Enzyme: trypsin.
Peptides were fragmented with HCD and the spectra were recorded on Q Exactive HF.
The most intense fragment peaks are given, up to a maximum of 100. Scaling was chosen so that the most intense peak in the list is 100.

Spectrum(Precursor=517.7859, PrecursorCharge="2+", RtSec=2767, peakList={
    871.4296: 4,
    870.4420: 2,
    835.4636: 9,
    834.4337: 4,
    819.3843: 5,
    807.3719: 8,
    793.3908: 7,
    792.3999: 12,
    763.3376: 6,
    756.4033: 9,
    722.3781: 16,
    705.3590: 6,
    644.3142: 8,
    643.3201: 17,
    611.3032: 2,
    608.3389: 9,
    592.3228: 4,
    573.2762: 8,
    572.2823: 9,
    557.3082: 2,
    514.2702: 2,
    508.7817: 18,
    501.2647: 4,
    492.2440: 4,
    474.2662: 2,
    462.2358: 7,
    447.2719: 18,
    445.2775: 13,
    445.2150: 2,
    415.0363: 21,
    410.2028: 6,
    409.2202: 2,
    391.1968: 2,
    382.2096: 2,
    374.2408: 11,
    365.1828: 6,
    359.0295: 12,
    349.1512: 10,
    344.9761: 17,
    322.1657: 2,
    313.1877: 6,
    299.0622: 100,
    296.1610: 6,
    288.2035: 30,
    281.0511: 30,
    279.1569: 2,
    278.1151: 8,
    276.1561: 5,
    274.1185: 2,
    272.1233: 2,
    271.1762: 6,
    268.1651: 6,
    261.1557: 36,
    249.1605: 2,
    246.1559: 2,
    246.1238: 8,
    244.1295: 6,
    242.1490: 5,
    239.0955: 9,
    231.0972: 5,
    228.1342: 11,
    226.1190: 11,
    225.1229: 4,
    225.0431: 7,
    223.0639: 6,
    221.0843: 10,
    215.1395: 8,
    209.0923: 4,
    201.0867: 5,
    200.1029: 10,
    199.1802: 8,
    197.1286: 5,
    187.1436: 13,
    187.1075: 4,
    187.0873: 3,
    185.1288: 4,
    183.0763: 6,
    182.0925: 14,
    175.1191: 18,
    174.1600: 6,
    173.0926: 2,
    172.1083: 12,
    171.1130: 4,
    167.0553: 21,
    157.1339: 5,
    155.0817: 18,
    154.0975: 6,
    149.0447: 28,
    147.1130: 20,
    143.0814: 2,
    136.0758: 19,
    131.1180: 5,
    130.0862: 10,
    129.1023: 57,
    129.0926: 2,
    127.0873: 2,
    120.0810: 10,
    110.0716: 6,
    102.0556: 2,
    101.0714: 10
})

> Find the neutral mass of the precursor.
Take the m/z, subtract 1.00728, multiply what remains by 2, and you get 1033.557 Da.

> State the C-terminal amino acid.
Lysine [K].

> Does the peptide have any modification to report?
None.

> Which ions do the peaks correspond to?
147.1130: y1 +K; 261.1557: y2 +N; 374.2408: y3 +I; 445.2775: y4 +A; 608.3389: y5 +Y; 722.3781: y6 +N; 835.4636: y7 +I; 200.1029: b2 +QA; 313.1877: b3 +I; 129.1023: y1-H2O; 130.0862: y1-NH3; 244.1295: y2-NH3; 705.3590: y6-NH3; 182.0925: b2-H2O; 183.0763: b2-NH3; 296.1610: b3-NH3; 409.2202: b4-H2O; 410.2028: b4-NH3; 572.2823: b5-H2O; 643.3201: b6-H2O; 756.4033: b7-H2O; 870.4420: b8-H2O; 871.4296: b8-NH3; 101.0714: a1; 172.1083: a2; 508.7817: precursor-H2O++; 349.1512: NYA internal; 391.1968: INY internal; 462.2358: AINY internal; 136.0758: imm(Y)

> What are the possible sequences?
QAINYAINK (firm, 99%)

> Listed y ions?
y1, y2, y3, y4, y5, y6 and y7.

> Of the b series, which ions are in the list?
b2 and b3.

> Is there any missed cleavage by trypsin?
No missed sites.